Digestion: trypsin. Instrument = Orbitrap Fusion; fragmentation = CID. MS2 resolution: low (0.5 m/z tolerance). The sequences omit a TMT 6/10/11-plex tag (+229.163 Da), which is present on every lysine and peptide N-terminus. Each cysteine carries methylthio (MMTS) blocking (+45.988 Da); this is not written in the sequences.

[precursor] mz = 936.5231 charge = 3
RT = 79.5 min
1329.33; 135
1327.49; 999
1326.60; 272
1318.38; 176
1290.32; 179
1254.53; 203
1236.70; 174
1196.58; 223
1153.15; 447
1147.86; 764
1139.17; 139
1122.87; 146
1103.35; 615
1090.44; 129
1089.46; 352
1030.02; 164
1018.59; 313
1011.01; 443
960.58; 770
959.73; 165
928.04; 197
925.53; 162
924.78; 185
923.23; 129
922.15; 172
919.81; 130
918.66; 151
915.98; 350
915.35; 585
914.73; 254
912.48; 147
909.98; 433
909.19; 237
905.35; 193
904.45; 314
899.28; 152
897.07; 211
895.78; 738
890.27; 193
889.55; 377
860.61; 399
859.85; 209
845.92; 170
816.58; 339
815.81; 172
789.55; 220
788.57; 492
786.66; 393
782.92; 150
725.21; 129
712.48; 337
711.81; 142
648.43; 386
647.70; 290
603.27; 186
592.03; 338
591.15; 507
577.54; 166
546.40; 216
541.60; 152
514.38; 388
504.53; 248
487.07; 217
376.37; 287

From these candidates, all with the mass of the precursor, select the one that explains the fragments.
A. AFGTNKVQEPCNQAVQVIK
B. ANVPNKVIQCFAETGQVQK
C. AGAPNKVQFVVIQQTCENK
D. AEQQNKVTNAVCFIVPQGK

B. Series b and y, matched ions: 5 for A, 22 for B, 2 for C and 3 for D.

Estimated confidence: very strong
Annotated peaks: 1147.86 [y16++], 895.78 [b12++], 1103.35 [b16++], 788.57 [y5], 1011.01 [b14++], 786.66 [b10++], 514.38 [b3], 889.55 [y6], 1018.59 [y7], 376.37 [y1], 789.55 [y5 13C], 1254.53 [y18++], 1236.70 [y9]